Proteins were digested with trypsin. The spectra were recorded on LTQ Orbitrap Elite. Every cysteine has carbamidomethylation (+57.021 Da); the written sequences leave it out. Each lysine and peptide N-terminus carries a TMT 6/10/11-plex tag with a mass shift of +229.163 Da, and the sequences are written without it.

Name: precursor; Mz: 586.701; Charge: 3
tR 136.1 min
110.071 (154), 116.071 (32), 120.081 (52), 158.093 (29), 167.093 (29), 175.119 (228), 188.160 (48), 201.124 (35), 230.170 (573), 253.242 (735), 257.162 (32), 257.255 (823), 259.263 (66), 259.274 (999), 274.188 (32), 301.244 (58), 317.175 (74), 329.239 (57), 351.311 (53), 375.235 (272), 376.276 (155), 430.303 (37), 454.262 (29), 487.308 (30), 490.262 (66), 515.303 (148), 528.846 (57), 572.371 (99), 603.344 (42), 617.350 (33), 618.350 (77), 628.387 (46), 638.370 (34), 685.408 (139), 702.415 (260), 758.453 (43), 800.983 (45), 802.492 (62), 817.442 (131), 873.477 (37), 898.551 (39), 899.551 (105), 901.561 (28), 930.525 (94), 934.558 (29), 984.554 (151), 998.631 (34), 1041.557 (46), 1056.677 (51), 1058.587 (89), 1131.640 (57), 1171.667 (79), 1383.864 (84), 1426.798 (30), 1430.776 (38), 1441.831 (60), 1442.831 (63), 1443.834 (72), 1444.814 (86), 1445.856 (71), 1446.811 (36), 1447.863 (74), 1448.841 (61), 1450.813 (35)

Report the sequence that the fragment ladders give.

The precursor sits at m/z 586.701 with charge 3+, so the neutral mass is 1757.081 Da.

y ladder as read from the C-terminus, with water plus a proton (19.018) as the base:
y1 175.119: +156.101 = R
y2 274.188: +99.069 = V
y3 375.235: +101.047 = T
y4 490.262: +115.027 = D
y5 603.344: +113.082 = L/I
y6 702.415: +99.071 = V
y7 817.442: +115.027 = D
y8 930.525: +113.083 = L/I
y9 1058.587: +128.062 = Q
y10 1171.667: +113.080 = L/I
The whole peptide (MH+) lies 586.42 above the last y ion, matching K(+229.16) with the terminal +229.16

b series from the N-terminal end, starting value H+ (1.007):
b? 1056.677: +1055.670 = residues left unassigned
b? 1383.864: +327.187 = residues left unassigned
Difference between MH+ less water and the last b ion: 356.21 = residues left unassigned

The peptide matched here is KLQLDVLDTVR; its mass is calculated as 1757.082 Da. The masses do not tell L from I, so that choice is not read from the ladders.

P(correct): 0.99
Fragment assignments: 230.170 cleaved tag, 375.235 y3+, 702.415 y6+, 175.119 y1+, 817.442 y7+, 930.525 y8+, 1058.587 y9+, 1383.864 b8+, 1171.667 y10+, 490.262 y4+, 528.846 b5++, 1056.677 b5+, 1041.557 y9-NH3+, 603.344 y5+, 257.162 y2-NH3+, 274.188 y2+, 158.093 y1-NH3+
Another precursor seems to contribute: VADIGLADWGRK, 3+, precursor 587.01. Ions: 376.276 y1+, 515.303 b3+, 628.387 b4+, 685.408 b5+, 984.554 b8+, 1131.640 y8+